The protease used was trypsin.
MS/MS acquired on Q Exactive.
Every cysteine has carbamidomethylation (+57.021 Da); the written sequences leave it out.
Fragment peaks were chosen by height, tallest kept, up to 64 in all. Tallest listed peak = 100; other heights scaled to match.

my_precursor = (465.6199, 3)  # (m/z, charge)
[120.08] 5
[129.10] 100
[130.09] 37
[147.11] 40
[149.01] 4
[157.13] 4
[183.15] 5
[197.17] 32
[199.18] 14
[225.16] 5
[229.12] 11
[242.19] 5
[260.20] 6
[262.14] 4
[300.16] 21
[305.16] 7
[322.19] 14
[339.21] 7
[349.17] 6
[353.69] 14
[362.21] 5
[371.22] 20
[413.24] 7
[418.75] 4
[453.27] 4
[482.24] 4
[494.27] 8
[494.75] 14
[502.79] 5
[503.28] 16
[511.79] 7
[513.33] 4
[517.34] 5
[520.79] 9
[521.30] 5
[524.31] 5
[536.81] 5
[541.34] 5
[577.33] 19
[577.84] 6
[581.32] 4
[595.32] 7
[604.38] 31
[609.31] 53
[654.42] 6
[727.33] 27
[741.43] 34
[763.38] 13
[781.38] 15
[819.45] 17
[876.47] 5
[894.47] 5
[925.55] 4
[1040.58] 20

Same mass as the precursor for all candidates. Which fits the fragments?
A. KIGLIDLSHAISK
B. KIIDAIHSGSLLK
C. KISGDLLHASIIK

B, sequence KIIDAIHSGSLLK. The b and y ion matches total 3 for A, 14 for B and 5 for C.

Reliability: 0.99
What each peak is: 129.10 -> y1-H2O, 130.09 -> y1-NH3, 147.11 -> y1, 225.16 -> b2-NH3, 242.19 -> b2, 260.20 -> y2, 300.16 -> internal IDA, 322.19 -> internal AIH, 362.21 -> y7-H2O++, 371.22 -> y7++, 413.24 -> internal IIDA, 418.75 -> y8-H2O++, 453.27 -> b4-NH3, 502.79 -> b10-H2O++, 503.28 -> b10-NH3++, 511.79 -> b10++, 517.34 -> y5, 520.79 -> y10++, 524.31 -> b5-NH3, 541.34 -> b5, 577.33 -> y11++, 604.38 -> y6, 654.42 -> b6, 741.43 -> y7, 925.55 -> y9, 1040.58 -> y10